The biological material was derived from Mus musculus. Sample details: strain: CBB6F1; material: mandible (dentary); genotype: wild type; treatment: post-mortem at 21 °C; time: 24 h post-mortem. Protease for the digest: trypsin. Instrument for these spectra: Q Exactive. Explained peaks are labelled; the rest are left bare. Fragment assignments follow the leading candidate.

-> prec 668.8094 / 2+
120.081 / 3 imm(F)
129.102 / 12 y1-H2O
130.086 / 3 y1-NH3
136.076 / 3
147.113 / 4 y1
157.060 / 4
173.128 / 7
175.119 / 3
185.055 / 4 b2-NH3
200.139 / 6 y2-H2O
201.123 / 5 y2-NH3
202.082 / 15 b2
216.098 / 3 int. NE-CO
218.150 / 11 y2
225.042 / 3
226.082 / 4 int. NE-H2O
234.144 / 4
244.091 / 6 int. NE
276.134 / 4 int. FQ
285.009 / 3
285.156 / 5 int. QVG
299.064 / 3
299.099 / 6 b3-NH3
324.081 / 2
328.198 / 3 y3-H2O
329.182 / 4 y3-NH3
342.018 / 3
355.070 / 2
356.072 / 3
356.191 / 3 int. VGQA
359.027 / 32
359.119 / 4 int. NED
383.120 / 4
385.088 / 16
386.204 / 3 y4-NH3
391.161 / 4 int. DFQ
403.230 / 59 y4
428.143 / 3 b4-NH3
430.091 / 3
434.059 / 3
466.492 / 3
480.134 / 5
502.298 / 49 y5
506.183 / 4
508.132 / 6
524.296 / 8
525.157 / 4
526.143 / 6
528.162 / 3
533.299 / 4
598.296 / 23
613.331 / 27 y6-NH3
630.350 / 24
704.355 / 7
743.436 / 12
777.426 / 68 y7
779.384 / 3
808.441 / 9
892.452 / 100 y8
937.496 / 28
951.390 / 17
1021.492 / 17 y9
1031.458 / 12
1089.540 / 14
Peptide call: SNNEDFQVGQAK (99%)
Elemental formula: C55H85N17O22
Error: -0.9 ppm
Share of listed intensity explained: 60%
Cleavages seen: 8 of 11
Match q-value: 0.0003
Stretches of unproven order: S1-N2, F6-Q7, G9-Q10